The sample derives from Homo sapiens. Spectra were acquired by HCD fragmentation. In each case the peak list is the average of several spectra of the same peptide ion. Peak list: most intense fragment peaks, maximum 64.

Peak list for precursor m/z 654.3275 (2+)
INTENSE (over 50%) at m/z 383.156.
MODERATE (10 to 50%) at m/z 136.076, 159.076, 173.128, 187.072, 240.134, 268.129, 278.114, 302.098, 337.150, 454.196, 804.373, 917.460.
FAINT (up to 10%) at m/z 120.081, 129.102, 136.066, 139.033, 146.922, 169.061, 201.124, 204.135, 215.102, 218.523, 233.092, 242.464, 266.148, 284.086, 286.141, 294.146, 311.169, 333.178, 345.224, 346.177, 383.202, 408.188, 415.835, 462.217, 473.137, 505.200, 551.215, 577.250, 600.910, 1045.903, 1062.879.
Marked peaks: y(2) +GK = 204.135, y(3) +E = 333.178, y(4) +E = 462.217, y(5) +D = 577.250, y(8) +GGL = 804.373, y(9) +I = 917.460, b(2) +YN = 278.114, y(1)-H2O = 129.102, int. GLD = 286.141, Imm-Y = 136.076
Peptide call: YNIIGGLDEEGK
Conf.: 0.99
Not ruled out: none close
Theoretical neutral mass: 1306.6405 Da | Explained intensity: 27% | Backbone bonds with an ion: 7 of 11 | Protein match: Proteasome subunit beta type-1 (PSMB1, P20618) | Order not shown by the fragments: Y1-N2, G5-L7, G11-K12